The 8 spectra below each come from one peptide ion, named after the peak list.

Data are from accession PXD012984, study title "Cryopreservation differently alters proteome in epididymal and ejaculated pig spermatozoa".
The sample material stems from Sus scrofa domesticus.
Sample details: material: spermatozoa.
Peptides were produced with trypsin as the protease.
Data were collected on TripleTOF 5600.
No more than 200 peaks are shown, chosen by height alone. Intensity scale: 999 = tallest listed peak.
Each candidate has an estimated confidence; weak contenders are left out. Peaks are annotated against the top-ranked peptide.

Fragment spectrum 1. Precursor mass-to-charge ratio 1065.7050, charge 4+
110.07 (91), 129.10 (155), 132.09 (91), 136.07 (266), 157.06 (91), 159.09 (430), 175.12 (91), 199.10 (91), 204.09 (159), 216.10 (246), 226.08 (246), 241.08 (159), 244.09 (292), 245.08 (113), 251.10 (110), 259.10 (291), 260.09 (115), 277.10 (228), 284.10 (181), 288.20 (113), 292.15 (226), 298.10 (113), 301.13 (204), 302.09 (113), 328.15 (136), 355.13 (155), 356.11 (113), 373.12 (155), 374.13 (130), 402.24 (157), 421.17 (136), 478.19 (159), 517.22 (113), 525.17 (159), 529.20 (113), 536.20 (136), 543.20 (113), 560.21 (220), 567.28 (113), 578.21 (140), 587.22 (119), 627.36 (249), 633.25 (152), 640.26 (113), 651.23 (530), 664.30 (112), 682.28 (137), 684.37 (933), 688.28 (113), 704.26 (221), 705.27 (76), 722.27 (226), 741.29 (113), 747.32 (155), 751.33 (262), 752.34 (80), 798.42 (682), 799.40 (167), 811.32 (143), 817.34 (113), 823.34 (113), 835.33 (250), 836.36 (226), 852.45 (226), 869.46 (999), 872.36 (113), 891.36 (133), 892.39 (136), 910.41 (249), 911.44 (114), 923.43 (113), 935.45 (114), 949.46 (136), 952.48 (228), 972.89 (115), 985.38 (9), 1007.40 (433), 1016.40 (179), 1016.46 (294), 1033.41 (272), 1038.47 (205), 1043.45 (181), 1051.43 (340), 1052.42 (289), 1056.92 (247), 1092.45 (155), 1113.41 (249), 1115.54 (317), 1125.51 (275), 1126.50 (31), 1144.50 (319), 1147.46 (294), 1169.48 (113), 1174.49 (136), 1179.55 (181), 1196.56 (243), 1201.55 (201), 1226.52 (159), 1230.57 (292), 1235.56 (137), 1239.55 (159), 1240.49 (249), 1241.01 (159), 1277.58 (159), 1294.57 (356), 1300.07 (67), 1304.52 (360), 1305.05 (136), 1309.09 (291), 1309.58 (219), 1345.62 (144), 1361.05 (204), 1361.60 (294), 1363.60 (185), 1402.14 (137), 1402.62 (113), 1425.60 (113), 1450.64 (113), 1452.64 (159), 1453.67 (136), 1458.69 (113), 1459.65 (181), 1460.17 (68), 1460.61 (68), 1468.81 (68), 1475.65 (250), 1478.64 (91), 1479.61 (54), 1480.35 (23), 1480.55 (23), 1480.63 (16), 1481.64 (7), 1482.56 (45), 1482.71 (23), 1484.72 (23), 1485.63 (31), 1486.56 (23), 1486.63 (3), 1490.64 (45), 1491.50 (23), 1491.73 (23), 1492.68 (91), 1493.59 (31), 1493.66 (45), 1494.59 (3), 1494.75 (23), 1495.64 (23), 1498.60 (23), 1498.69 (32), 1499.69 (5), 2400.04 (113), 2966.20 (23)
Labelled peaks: 175.12 = y1+ +R, 288.20 = y2+ +L, 402.24 = y3+ +N, 627.36 = y5+ +PQ, 684.37 = y6+ +G, 798.42 = y7+ +N, 869.46 = y8+ +A, 1179.55 = y10+ +YM[+15.9949], 1294.57 = y11+ +D, 1425.60 = y12+ +M, 688.28 = b7+, 985.38 = b9+ +C[+57.0215]H, 1113.41 = b10+ +Q, 1226.52 = b11+ +L, 682.28 = b12++ +H, 811.32 = b15++ +SGN, 891.36 = b16++ +C[+57.0215], 972.89 = b17++ +Y, 1016.40 = b18++ +S, 1147.46 = b20++ +VY, 1240.49 = b22++ +AD, 1304.52 = b23++ +Q, 1361.05 = b24++ +L, 2966.20 = b26+ +NM, 1277.58 = y11-NH3+, 1007.40 = b18-H2O++, 1056.92 = b19-H2O++, 1174.49 = b21-NH3++, 129.10 = a2+, 478.19 = internal YADQ, 525.17 = internal NC[+57.0215]YS, 136.07 = Imm-Y
Proposed sequence: VGDTEGEC[+57.0215]HQLHSGNC[+57.0215]YSVYADQLNMDYM[+15.9949]ANGPQNLR (prob. 0.99)
Formula: C175H263N53O64S4; Precursor mass error: +1.7 ppm; Share of listed intensity explained: 31%; Cleavages seen: 23 of 36; Organism: Sus scrofa

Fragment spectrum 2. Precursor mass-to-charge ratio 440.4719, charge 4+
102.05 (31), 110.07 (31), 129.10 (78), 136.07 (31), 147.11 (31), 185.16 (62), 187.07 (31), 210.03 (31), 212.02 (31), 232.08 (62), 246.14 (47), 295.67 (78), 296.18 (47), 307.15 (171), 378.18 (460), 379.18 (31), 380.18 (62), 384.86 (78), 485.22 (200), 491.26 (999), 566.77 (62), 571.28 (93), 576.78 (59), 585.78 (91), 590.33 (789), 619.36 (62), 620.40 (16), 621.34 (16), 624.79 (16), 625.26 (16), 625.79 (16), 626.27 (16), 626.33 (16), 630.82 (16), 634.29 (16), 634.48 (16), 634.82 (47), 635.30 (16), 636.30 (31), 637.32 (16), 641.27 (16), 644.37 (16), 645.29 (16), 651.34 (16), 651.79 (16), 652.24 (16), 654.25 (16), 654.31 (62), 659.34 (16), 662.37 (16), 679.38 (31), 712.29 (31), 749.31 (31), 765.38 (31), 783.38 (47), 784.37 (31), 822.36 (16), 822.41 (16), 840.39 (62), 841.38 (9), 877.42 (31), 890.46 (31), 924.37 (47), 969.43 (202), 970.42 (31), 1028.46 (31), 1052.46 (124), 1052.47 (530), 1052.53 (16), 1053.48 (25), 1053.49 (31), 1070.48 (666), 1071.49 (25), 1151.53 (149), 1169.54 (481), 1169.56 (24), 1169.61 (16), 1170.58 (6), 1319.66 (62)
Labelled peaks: 147.11 = y1+ +K, 307.15 = y2+ +C[+57.0215], 378.18 = y3+ +A, 491.26 = y4+ +L, 246.14 = y4++, 590.33 = y5+ +V, 295.67 = y5++, 654.31 = b6+, 840.39 = b8+ +EG, 969.43 = b9+ +E, 485.22 = b9++, 1070.48 = b10+ +T, 1169.54 = b11+ +V, 634.82 = b12++ +V, 630.82 = y12-NH3++, 636.30 = b6-H2O+, 822.36 = b8-H2O+, 1052.47 = b10-H2O+, 1151.53 = b11-H2O+, 626.33 = a6+, 232.08 = internal AC[+57.0215], 110.07 = Imm-H, 379.18 = y3+ isotope, 1053.48 = b10-H2O+ isotope
Proposed sequence: KSEHATEGETVVLAC[+57.0215]K (prob. 0.99)
Formula: C73H123N21O27S; Precursor mass error: -1.9 ppm; Share of listed intensity explained: 74%; Cleavages seen: 9 of 15; Organism: Sus scrofa

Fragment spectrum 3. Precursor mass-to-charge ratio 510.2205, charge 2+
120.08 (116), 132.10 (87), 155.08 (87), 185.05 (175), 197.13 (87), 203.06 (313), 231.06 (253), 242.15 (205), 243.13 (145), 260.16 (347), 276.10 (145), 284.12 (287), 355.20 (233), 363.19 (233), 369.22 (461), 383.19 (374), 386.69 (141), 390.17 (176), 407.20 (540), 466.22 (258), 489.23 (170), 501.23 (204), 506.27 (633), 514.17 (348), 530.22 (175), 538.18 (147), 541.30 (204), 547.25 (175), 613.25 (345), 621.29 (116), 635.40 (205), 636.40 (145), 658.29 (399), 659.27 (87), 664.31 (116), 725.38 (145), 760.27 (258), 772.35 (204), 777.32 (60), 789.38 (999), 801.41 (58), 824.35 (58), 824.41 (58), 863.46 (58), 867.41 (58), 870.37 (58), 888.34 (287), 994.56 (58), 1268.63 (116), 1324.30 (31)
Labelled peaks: 132.10 = y1+ +L, 260.16 = y2+ +Q, 407.20 = y3+ +M[+15.9949], 506.27 = y4+ +V, 789.38 = y7+ +PGE, 231.06 = b2+ +DD, 514.17 = b5+ +PGE, 613.25 = b6+ +V, 760.27 = b7+ +M[+15.9949], 888.34 = b8+ +Q, 242.15 = y2-H2O+, 243.13 = y2-NH3+, 390.17 = y3-NH3+, 489.23 = y4-NH3+, 725.38 = y7-CH4SO+, 772.35 = y7-NH3+, 824.35 = b8-CH4SO+, 501.23 = prec-H2O++, 155.08 = internal PG, 284.12 = internal PGE, 383.19 = internal PGEV, 530.22 = internal PGEVM[+15.9949], 658.29 = internal PGEVM[+15.9949]Q
Proposed sequence: DDPGEVM[+15.9949]QL (prob. 0.99)
Formula: C41H66N10O18S; Precursor mass error: -1.3 ppm; Share of listed intensity explained: 63%; Cleavages seen: 5 of 8; Organism: Sus scrofa

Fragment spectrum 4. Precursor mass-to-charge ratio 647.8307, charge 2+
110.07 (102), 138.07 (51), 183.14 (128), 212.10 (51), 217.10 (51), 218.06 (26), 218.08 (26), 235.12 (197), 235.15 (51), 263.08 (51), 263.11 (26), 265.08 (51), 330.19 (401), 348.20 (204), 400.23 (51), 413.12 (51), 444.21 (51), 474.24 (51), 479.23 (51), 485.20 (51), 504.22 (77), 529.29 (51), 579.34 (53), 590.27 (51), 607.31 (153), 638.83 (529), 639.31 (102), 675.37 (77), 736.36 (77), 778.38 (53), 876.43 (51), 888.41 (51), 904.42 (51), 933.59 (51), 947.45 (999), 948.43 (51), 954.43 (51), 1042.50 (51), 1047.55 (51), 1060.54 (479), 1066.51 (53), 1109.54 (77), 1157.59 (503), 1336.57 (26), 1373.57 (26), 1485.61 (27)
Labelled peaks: 736.36 = y6+, 947.45 = y8+ +PN, 1060.54 = y9+ +I, 1157.59 = y10+ +P, 235.12 = b2+ +HP, 348.20 = b3+ +I, 330.19 = b3-H2O+, 638.83 = prec-H2O++, 639.31 = prec-NH3++, 212.10 = internal PN, 110.07 = Imm-H
Proposed sequence: HPIPNEPTFSR (prob. 0.90)
Formula: C58H87N17O17; Precursor mass error: +0.2 ppm; Share of listed intensity explained: 66%; Cleavages seen: 4 of 10

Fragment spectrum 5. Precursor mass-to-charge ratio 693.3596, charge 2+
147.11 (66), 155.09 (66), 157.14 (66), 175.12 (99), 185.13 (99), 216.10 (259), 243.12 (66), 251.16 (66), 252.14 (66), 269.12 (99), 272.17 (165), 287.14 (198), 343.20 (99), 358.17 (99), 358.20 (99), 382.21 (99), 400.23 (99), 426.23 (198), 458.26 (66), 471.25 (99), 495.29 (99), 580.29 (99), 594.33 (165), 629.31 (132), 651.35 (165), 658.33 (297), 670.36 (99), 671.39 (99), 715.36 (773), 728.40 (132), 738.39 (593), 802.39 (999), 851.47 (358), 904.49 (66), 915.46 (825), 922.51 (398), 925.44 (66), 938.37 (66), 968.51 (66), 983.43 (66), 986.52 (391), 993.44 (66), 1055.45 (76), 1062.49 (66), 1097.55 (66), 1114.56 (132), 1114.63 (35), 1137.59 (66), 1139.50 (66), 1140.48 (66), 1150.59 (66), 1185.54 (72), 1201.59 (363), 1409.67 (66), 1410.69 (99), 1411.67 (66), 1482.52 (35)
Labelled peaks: 175.12 = y1+ +R, 272.17 = y2+ +P, 658.33 = y6+, 715.36 = y7+ +G, 802.39 = y8+ +S, 915.46 = y9+ +L, 986.52 = y10+ +A, 1201.59 = y12+ +SQ, 185.13 = b2+ +LA, 400.23 = b4+ +SQ, 471.25 = b5+ +A, 671.39 = b7+ +LS, 728.40 = b8+ +G, 1114.56 = b12+, 651.35 = y7-CH4SO+, 738.39 = y8-CH4SO+, 851.47 = y9-CH4SO+, 922.51 = y10-CH4SO+, 968.51 = y10-H2O+, 1097.55 = y11-NH3+, 382.21 = b4-H2O+, 216.10 = internal SQ, 358.17 = internal ASQA
Proposed sequence: LASQALSGPM[+15.9949]AAPR (prob. 0.90)
Formula: C58H100N18O19S; Precursor mass error: -6.2 ppm; Share of listed intensity explained: 70%; Cleavages seen: 8 of 13

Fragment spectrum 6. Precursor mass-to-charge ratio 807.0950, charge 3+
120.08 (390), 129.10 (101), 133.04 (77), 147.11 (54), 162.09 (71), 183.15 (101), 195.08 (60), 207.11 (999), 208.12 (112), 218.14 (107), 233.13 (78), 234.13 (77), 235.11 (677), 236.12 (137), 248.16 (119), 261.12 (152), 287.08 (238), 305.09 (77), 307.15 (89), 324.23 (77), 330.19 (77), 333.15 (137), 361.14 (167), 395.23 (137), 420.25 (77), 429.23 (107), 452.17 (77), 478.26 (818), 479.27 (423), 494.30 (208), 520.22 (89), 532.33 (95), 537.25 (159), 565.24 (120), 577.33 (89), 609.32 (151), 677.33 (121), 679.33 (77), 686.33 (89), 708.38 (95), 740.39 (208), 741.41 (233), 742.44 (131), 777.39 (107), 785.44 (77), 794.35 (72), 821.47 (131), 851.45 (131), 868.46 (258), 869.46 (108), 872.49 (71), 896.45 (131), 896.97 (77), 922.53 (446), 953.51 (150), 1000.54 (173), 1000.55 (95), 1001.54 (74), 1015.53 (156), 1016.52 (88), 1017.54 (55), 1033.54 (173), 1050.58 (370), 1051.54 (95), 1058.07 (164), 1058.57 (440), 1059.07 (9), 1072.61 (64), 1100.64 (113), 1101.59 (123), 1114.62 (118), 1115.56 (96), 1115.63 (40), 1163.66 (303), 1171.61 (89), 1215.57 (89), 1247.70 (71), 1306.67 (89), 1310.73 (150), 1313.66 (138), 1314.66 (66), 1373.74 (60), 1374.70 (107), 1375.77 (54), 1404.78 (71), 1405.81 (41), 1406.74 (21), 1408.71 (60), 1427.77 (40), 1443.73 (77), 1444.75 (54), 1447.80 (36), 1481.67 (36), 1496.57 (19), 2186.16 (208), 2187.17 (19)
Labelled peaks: 147.11 = y1+ +K, 478.26 = y4+ +PYA, 577.33 = y5+ +V, 740.39 = y6+ +Y, 868.46 = y7+ +Q, 1015.53 = y8+ +F, 1443.73 = y12+, 235.11 = b2+ +SF, 1404.78 = b13+, 851.45 = y7-NH3+, 1000.54 = y17-NH3++, 207.11 = a2+, 324.23 = internal PIL, 677.33 = internal PHLAEE, 120.08 = Imm-F, 208.12 = a2+ isotope, 869.46 = y7+ isotope
Proposed sequence: SFAPILPHLAEEVFQYVPYAK (prob. 0.90)
Formula: C118H171N25O30; Precursor mass error: +0.3 ppm; Share of listed intensity explained: 33%; Cleavages seen: 8 of 20; Organism: Sus scrofa

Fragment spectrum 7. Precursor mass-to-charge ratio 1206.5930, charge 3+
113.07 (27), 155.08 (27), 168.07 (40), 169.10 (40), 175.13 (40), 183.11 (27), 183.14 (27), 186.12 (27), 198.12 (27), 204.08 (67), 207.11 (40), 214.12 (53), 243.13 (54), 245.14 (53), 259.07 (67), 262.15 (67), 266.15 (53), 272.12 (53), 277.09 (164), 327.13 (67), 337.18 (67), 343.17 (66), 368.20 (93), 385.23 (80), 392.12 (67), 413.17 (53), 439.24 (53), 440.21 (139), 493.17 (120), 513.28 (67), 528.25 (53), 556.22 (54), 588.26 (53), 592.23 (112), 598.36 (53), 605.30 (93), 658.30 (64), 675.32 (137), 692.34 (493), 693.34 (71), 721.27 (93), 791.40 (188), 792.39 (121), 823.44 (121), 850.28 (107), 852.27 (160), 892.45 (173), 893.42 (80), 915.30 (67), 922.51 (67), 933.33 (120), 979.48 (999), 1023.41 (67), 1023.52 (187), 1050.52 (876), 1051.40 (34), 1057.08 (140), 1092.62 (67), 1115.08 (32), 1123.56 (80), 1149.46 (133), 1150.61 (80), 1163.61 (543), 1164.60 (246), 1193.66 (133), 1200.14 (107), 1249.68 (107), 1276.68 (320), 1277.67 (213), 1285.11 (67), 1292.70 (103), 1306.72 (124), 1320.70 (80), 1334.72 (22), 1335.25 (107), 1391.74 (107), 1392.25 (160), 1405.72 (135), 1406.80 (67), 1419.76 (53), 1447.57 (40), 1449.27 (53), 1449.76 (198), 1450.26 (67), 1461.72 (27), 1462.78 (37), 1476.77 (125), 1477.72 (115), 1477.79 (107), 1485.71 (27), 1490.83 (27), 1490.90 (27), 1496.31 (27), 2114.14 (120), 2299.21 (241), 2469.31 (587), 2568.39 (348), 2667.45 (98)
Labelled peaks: 262.15 = y2+ +SR, 605.30 = y6+, 692.34 = y7+ +S, 791.40 = y8+ +V, 892.45 = y9+ +T, 979.48 = y10+ +S, 1050.52 = y11+ +A, 1163.61 = y12+ +L, 1276.68 = y13+ +L, 1405.72 = y14+ +E, 1476.77 = y15+ +A, 1057.08 = y22++, 2299.21 = y24+ +AD, 2469.31 = y26+ +AV, 2568.39 = y27+ +V, 2667.45 = y28+ +V, 1391.74 = y29++ +D, 1449.27 = y30++ +D, 592.23 = b5+, 721.27 = b6+ +E, 1149.46 = b10+, 588.26 = y6-NH3+, 675.32 = y7-NH3+, 183.11 = b2-H2O+, 933.33 = b8-H2O+, 155.08 = internal GP, 169.10 = internal PA, 214.12 = internal AAA, 243.13 = internal EL, 259.07 = internal M[+15.9949]E-H2O, 272.12 = internal AAE, 277.09 = internal M[+15.9949]E, 440.21 = internal PAAAE, 693.34 = y7+ isotope
Proposed sequence: VTM[+15.9949]EDEDDVVAVADRLAGPAAAELLASTVSTGGQSR (prob. 0.99)
Formula: C149H249N43O59S; Precursor mass error: +1.2 ppm; Share of listed intensity explained: 58%; Cleavages seen: 19 of 35; Organism: Sus scrofa

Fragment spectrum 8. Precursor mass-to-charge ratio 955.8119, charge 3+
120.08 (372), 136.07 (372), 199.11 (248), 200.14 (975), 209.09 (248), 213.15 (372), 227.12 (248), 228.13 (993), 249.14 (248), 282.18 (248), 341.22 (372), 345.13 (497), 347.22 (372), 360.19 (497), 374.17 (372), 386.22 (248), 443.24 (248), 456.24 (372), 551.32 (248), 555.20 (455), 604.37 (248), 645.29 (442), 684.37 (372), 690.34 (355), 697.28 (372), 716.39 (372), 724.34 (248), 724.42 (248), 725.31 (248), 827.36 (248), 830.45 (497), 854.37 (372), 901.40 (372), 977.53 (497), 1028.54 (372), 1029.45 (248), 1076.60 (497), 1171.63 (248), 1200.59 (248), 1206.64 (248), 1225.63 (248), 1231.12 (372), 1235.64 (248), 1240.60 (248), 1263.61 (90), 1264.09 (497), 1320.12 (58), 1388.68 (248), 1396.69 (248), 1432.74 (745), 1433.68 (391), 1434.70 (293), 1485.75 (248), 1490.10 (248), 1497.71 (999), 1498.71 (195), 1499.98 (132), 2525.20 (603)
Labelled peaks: 604.37 = y5+, 977.53 = y8+ +FPE, 1076.60 = y9+ +V, 2525.20 = y21+, 228.13 = b2+ +NI, 341.22 = b3+ +I, 1433.68 = b12+, 716.39 = y6-NH3+, 200.14 = a2+, 374.17 = internal FPE, 456.24 = internal LNEV, 120.08 = Imm-F, 1434.70 = b12+ isotope
Proposed sequence: NIIPFDQM[+15.9949]TIEDLNEVFPETKLDK (prob. 0.90)
Formula: C128H201N29O43S; Precursor mass error: -0.5 ppm; Share of listed intensity explained: 30%; Cleavages seen: 6 of 23